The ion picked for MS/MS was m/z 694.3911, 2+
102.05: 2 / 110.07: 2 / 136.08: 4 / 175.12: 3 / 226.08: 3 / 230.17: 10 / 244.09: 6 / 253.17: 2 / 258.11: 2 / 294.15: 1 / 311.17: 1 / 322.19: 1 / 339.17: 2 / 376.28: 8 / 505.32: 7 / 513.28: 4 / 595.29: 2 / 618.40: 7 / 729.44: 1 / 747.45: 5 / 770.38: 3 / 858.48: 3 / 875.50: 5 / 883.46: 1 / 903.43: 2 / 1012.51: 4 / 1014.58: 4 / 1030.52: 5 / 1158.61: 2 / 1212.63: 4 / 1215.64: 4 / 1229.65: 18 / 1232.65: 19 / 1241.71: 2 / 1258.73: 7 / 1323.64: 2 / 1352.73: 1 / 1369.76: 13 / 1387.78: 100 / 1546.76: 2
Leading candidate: ENLRQEIEK(+229.16)
Certainty: 99%
Modifications: a TMT 6/10/11-plex tag on K9
Precursor error: +0.5 ppm
Bond coverage: 7 of 8
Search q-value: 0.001
Neutral mass: 1386.768 Da
Interpreted peaks: {"376.28": "y1", "505.32": "y2", "618.40": "y3", "747.45": "y4", "875.50": "y5", "1258.73": "y8", "244.09": "b2", "513.28": "b4", "770.38": "b6", "883.46": "b7", "1012.51": "b8", "729.44": "y4-H2O", "858.48": "y5-NH3", "1014.58": "y6-NH3", "1241.71": "y8-NH3", "226.08": "b2-H2O", "339.17": "b3-H2O", "102.05": "a1", "1387.78": "precursor", "230.17": "intact tag"}

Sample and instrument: Species of origin: Homo sapiens. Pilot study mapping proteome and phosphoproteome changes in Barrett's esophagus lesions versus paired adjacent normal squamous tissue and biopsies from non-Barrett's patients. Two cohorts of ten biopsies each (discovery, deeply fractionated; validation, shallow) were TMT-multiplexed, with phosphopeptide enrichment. Sample details: material: esophageal biopsy; multiplexed: Barrett's esophagus, paired adjacent normal and non-Barrett's control biopsies. The enzyme used for digestion was trypsin. The mass spectrometer used for acquisition was Q Exactive HF-X. Multiply charged fragments may be listed at their singly charged m/z, since the data were charge-deconvoluted.